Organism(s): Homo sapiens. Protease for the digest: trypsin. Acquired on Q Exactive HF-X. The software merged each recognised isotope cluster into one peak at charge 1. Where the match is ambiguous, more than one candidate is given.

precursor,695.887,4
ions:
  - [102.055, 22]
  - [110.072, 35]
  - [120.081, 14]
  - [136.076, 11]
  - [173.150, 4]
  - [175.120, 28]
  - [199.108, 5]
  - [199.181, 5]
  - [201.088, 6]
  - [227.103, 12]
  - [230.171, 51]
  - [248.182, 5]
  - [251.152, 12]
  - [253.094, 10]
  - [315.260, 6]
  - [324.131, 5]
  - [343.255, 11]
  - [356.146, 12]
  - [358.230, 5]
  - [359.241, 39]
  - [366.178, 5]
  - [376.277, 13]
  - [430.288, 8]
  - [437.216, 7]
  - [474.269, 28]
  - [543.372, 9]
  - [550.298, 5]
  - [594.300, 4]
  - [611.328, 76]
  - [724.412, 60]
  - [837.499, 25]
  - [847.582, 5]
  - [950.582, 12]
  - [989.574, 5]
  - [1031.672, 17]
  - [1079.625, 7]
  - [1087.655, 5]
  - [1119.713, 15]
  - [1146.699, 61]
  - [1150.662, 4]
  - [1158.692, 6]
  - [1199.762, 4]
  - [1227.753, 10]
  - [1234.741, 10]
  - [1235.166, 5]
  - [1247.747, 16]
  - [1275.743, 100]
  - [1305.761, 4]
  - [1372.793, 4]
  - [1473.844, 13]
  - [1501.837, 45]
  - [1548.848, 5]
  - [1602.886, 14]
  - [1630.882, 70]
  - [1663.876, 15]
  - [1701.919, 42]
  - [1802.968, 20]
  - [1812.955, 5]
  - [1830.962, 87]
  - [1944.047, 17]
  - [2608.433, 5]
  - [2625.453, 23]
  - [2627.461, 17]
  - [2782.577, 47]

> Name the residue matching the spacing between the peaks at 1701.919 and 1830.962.
Gap: 129.043 | Match: glutamate (E) | Residue mass: 129.043

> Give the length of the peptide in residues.
20 residues long.

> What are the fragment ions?
175.120 = y1 +R, 359.241 = y3 +AL, 474.269 = y4 +D, 611.328 = y5 +H, 724.412 = y6 +L, 837.499 = y7 +I, 950.582 = y8 +L, 1079.625 = y9 +E, 1150.662 = y10 +A, 343.255 = b1 +[TMT6plex]-L, 430.288 = b2 +S, 543.372 = b3 +I, 1031.672 = b5 +MK[TMT6plex], 1146.699 = b6 +D, 1275.743 = b7 +E, 1372.793 = b8 +P, 1501.837 = b9 +E, 1630.882 = b10 +E, 1701.919 = b11 +A, 1830.962 = b12 +E, 1944.047 = b13 +L, 594.300 = y5-NH3, 1812.955 = b12-H2O, 315.260 = a1, 1247.747 = a7, 1473.844 = a9, 1602.886 = a10, 1802.968 = a12, 199.108 = internal-EP-CO, 201.088 = internal-EA, 227.103 = internal-EP, 251.152 = internal-LH, 253.094 = internal-HD, 324.131 = internal-HDA, 356.146 = internal-EPE, 366.178 = internal-LHD, 437.216 = internal-LHDA, 102.055 = imm E, 110.072 = imm H, 230.171 = tag ion

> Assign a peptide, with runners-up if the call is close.
* [TMT6plex]-LSIMK[TMT6plex]DEPEEAELILHDALR - 99%

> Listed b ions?
b1, b2, b3, b5, b6, b7, b8, b9, b10, b11, b12 and b13.